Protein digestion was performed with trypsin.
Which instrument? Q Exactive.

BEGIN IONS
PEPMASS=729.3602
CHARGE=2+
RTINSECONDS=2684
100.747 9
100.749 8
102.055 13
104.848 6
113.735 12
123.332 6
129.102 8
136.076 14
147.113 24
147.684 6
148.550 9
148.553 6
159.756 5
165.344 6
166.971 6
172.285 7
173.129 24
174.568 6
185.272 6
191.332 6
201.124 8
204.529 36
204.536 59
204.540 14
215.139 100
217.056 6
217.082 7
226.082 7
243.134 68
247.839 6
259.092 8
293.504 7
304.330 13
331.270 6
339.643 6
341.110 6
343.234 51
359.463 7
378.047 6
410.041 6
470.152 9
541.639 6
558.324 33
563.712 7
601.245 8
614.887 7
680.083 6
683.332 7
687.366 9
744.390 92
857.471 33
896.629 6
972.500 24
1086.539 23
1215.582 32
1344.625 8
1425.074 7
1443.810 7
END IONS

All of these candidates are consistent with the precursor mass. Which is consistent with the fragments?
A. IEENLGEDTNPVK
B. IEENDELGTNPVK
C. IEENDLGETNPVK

Chosen: C (IEENDLGETNPVK).

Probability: 99%
Ion assignments:
ion	m/z
a(2)	215.139
y(7)	744.390
b(2)	243.134
y(3)	343.234
y(8)	857.471
y(5)	558.324
y(11)	1215.582
y(1)	147.113
y(9)	972.500
y(10)	1086.539
Imm-E	102.055
y(6)	687.366
y(12)	1344.625
y(1)-H2O	129.102
b(5)	601.245
int. EE	259.092